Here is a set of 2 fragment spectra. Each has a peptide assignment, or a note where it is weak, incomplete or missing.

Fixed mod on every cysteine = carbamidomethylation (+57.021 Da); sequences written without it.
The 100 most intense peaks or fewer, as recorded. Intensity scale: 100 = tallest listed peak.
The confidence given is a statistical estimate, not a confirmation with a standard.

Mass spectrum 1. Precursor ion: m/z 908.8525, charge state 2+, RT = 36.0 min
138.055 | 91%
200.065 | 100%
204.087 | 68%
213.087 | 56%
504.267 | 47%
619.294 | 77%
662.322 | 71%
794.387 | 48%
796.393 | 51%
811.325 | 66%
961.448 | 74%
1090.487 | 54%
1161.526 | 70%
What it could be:
1) ET(ph)ESEAEDNLDDLEK | 0.55
2) ETES(ph)EAEDNLDDLEK | 0.35
Source protein: Serine/arginine repetitive matrix protein 1 (SRRM1, Q8IYB3); Observed mass: 1815.690 Da
Labelled peaks for the leading candidate: b2-H3PO4 (213.09); y4 (504.27); y5 (619.29); y8 (961.45); y9 (1090.49); y10 (1161.53)

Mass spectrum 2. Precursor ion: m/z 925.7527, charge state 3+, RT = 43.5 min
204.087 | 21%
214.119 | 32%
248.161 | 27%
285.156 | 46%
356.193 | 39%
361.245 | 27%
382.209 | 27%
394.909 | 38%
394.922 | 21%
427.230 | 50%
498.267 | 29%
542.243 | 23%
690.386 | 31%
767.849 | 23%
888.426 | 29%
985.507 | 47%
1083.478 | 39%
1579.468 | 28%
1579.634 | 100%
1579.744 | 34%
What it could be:
1) AAAAAAAATM(ox)ALAAPSS(ph)PTPES(ph)PTMLTK | 0.60
2) AAAAAAAATM(ox)ALAAPS(ph)SPTPES(ph)PTMLTK | 0.25
Source protein: Inner centromere protein (INCENP, Q9NQS7); Observed mass: 2774.236 Da
Labelled peaks for the leading candidate: b3 (214.12); y2 (248.16); b4 (285.16); b5 (356.19); y3 (361.25); b6 (427.23); b7 (498.27); y9^2 (542.24); y6 (690.39); y14-H3PO4^2 (767.85); b11 (888.43); y9-H3PO4 (985.51); y9 (1083.48)

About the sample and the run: Sample source (organism): Homo sapiens. HA-RelA U2OS lysates; anti-HA magnetic bead IP, RapiGest elution, trypsin digestion, TiO2 phosphopeptide enrichment; nanoLC C18 80 min gradient on Q Exactive HF, DDA top 10. Sample details: strain: U2OS; material: cells; genotype: stable HA-RelA expression; treatment: vehicle (DMSO); dose: 0.1% DMSO; time: 120 min; medium: DMEM with 10% FBS; extract: anti-HA RelA immunoprecipitation, TiO2 phosphopeptide enrichment. Proteins were proteolysed with trypsin. Recorded with HCD fragmentation (instrument: Q Exactive HF).